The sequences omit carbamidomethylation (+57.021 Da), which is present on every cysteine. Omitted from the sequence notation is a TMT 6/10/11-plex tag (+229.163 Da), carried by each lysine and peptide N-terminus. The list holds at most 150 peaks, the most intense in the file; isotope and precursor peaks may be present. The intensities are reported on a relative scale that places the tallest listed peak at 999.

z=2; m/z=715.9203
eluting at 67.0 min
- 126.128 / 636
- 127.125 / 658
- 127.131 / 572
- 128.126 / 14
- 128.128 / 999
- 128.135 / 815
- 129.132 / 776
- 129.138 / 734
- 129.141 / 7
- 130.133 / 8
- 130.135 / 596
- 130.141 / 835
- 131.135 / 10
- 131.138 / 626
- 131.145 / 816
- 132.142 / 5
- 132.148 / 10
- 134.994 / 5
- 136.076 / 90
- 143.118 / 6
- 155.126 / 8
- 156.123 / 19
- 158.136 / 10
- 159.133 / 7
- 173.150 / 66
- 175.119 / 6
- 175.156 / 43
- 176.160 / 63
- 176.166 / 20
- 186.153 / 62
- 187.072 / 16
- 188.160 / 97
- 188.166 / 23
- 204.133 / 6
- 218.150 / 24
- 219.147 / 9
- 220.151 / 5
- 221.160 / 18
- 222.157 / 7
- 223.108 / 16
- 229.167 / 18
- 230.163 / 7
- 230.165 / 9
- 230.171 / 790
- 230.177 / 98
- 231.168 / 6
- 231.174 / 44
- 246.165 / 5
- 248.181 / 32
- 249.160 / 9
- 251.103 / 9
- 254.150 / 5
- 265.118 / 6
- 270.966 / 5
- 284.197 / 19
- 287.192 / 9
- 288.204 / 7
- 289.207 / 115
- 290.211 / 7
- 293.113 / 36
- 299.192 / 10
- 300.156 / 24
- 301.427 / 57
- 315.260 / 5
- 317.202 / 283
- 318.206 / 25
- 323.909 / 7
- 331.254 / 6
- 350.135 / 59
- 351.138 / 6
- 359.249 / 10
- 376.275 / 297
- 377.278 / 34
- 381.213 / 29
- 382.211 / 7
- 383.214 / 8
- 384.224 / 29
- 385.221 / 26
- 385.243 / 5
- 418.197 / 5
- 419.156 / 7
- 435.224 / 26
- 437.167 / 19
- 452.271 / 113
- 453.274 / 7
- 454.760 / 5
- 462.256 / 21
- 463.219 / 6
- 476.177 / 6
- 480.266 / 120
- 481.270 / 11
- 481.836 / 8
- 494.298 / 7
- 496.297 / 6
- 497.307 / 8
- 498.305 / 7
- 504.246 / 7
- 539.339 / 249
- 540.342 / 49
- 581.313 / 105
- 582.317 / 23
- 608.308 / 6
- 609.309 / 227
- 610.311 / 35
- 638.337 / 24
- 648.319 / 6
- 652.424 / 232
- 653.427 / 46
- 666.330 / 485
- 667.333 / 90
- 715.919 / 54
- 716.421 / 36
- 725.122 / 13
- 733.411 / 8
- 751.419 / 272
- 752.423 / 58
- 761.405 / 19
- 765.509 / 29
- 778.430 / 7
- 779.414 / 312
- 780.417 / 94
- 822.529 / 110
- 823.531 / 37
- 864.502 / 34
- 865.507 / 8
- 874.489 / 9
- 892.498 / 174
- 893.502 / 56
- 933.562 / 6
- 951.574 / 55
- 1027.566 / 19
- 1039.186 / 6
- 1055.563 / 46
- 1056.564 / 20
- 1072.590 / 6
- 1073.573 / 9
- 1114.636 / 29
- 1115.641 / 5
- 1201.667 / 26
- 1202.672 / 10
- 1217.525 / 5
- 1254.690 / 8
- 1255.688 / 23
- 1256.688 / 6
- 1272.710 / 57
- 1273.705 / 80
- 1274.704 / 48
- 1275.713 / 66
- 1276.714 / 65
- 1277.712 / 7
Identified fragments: y1 (376.28); y2 (539.34); y3 (652.42); y4 (765.51); y5 (822.53); y6 (951.57); y7 (1114.64); b1 (317.20); b2 (480.27); b3 (609.31); b4 (666.33); b5 (779.41); b6 (892.50); b7 (1055.56); y1-17 (359.25); y6-18 (933.56); b2-18 (462.26); b4-18 (648.32); b5-18 (761.41); b6-18 (874.49); a1 (289.21); a2 (452.27); a3 (581.31); a4 (638.34); a5 (751.42); a6 (864.50); a7 (1027.57); prec^2 (715.92); internal-EG (187.07); internal-YE-28 (265.12); internal-GIL (284.20); internal-YE (293.11); internal-EGI (300.16); internal-YEG (350.14); internal-YEGI (463.22); Imm-Y (136.08); whole tag (230.17); tag reporter (126.13); tag reporter (127.13); tag reporter (127.13); tag reporter (128.13); tag reporter (128.13); tag reporter (128.14); tag reporter (129.13); tag reporter (129.14); tag reporter (129.14); tag reporter (130.13); tag reporter (130.14); tag reporter (130.14); tag reporter (131.14); tag reporter (131.14); tag reporter (131.15); tag reporter M+1 (132.14); tag reporter M+1 (132.15); whole tag M+1 (231.17); a1 M+1 (290.21); b1 M+1 (318.21); internal-YEG M+1 (351.14); y1 M+1 (377.28); a2 M+1 (453.27); b2 M+1 (481.27); y2 M+1 (540.34); a3 M+1 (582.32); b3 M+1 (610.31); y3 M+1 (653.43); b4 M+1 (667.33); prec^2 M+1 (716.42); a5 M+1 (752.42); b5 M+1 (780.42); y5 M+1 (823.53); a6 M+1 (865.51); b6 M+1 (893.50); b7 M+1 (1056.56); y7 M+1 (1115.64)
Peptide matches:
#1 SYEGILYK [99%]
PTMs: only the fixed ones
Elemental formula: C62[13C]8H109N11[15N]2O18
Explained intensity: 90%
Protein match: Myotubularin-related protein 5 (Sbf1, Q6ZPE2)
Position in protein: 1763-1770
Taxon: Mus musculus
Neutral mass: 1429.826 Da
Residues the ladder does not order: none

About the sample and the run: Derived from Mus musculus. Insoluble proteome of hippocampus from 12-month-old wild-type and N40K transgenic mice (splicing-related Alzheimer's disease model) was profiled to find protein changes in insoluble fractions. Samples were TMT-multiplexed and fractionated by basic pH reverse-phase chromatography before LC-MS/MS. Sample details: run type: fraction series; material: hippocampus; time: 12 months of age; extract: RIPA-insoluble fraction (8 M urea, 2% SDS); tmt mix: wild type and N40K transgenic; fraction: 15. For digestion, trypsin was used. Instrument: Q Exactive HF, HCD.